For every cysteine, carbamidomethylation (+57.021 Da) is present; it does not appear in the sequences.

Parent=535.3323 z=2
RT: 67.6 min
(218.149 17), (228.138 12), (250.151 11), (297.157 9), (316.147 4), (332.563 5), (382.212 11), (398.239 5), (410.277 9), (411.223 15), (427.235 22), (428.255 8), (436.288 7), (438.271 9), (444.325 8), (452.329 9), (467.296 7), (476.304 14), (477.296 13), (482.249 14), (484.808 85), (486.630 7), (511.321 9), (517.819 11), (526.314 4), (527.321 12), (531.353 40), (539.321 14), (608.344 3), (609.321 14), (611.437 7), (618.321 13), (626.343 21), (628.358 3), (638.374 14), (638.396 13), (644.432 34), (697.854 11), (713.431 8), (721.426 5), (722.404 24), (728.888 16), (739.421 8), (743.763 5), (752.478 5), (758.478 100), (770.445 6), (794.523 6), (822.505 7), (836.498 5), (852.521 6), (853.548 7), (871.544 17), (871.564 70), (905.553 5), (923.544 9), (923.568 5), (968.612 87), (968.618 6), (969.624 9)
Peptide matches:
#1 TPLNLSLIAK - 0.99
Calculated monoisotopic mass: 1068.6543 Da
Precursor error: -4.0 ppm
Bond coverage: 9 of 9
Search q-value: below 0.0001
Protein match: ATP-dependent DNA helicase RecQ (SAMN05444388_103119, A0A1M5KKP0)
Taxon: Flavobacterium johnsoniae
Observed mass: 1068.650 Da
Annotation: 218.15 -> y2, 444.33 -> y4, 531.35 -> y5, 644.43 -> y6, 758.48 -> y7, 871.56 -> y8, 436.29 -> y8++, 968.61 -> y9, 484.81 -> y9++, 539.32 -> b5, 626.34 -> b6, 739.42 -> b7, 852.52 -> b8, 923.57 -> b9, 853.55 -> y8-H2O, 476.30 -> y9-NH3++, 608.34 -> b6-H2O, 609.32 -> b6-NH3, 721.43 -> b7-H2O, 722.40 -> b7-NH3, 905.55 -> b9-H2O, 511.32 -> a5, 428.26 -> LNLS internal, 438.27 -> PLNL internal

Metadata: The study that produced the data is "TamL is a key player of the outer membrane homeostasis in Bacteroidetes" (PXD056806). Taxon: Flavobacterium johnsoniae. Sample details: medium: CYE medium. Digest: trypsin. The measurements were made on timsTOF Pro.